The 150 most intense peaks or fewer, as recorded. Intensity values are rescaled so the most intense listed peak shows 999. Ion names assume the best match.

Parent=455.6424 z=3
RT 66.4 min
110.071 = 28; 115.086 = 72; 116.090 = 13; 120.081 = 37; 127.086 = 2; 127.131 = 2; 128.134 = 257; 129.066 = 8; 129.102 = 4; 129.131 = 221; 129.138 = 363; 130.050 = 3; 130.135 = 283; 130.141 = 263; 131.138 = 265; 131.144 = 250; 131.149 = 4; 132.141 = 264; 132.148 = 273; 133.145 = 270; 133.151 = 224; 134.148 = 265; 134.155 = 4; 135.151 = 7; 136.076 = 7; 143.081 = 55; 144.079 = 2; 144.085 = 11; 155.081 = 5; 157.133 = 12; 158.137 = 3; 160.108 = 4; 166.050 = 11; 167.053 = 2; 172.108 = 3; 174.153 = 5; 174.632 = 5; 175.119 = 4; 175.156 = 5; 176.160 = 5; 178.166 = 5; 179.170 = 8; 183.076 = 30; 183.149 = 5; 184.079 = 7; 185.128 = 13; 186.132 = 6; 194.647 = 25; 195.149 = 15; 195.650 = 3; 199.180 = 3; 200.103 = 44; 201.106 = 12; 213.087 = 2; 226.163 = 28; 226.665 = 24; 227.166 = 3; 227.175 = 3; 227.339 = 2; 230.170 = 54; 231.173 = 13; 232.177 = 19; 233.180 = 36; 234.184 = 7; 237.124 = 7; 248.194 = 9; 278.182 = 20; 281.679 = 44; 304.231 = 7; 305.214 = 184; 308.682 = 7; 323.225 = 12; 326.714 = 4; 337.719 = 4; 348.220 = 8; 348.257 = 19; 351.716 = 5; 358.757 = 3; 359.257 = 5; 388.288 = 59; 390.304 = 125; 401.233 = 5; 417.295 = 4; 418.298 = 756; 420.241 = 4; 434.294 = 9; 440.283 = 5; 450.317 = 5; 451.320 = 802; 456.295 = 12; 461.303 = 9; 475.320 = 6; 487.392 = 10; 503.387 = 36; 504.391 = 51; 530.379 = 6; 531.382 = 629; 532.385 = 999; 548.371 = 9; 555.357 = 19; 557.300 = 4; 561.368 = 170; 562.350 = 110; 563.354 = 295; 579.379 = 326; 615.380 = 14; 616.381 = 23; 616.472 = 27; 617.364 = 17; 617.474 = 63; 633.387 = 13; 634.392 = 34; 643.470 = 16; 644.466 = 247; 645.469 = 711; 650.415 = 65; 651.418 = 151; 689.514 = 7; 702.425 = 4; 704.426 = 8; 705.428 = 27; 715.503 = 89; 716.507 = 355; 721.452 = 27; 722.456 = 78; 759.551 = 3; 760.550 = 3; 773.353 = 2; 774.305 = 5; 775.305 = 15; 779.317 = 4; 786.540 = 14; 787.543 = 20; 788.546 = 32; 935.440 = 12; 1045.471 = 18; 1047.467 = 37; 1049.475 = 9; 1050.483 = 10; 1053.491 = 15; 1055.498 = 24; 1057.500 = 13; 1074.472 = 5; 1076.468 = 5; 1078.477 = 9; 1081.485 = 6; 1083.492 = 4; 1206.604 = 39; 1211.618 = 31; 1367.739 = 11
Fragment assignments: internal AA-CO = 115.09, internal AA-CO isotope = 116.09, reporter = 127.13, reporter = 128.13, reporter = 129.13, reporter = 129.14, reporter = 130.14, reporter = 130.14, reporter = 131.14, reporter = 131.14, reporter = 131.15, reporter = 132.14, reporter = 132.15, reporter = 133.15, reporter = 133.15, reporter = 134.15, reporter = 134.16, reporter = 135.15, internal AA = 143.08, internal AA isotope = 144.09, internal IA-CO = 157.13, internal IA-CO isotope = 158.14, internal AQ-CO = 172.11, internal IA = 185.13, internal LI-CO = 199.18, internal AQ = 200.10, internal AQ isotope = 201.11, y1++ = 226.16, internal LI = 227.18, y2-NH3++ = 281.68, whole tag = 305.21, a1 = 390.30, b1 = 418.30, y1-NH3 = 434.29, y1 = 451.32, a2 = 503.39, b2 = 531.38, y2-H2O = 561.37, y2-NH3 = 562.35, y2 = 579.38, a3 = 616.47, y3-NH3 = 633.39, b3 = 644.47, y3 = 650.42, y4-NH3 = 704.43, b4 = 715.50, y4 = 721.45, b5 = 786.54
Candidate peptides:
1. (+304.21)-LLIAAQK(+304.21): 99%
Mods: a TMTpro tag on the N-terminus and a TMTpro tag on K7
Chemical formula: C51[13C]14H115N11[15N]4O15
Error: +0.4 ppm
Explained intensity: 65%
Cleavages seen: 6 of 6
Measured neutral mass: 1363.905 Da

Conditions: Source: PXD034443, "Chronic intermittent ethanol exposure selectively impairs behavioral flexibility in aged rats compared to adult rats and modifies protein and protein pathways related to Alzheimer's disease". The sample originates from Rattus norvegicus. The sample: material: hippocampus; time: aged (70 weeks old at start); tmt mix: ethanol gavage and water gavage rats; fraction: 24. For digestion, trypsin was used. Note that the instrument was Q Exactive HF.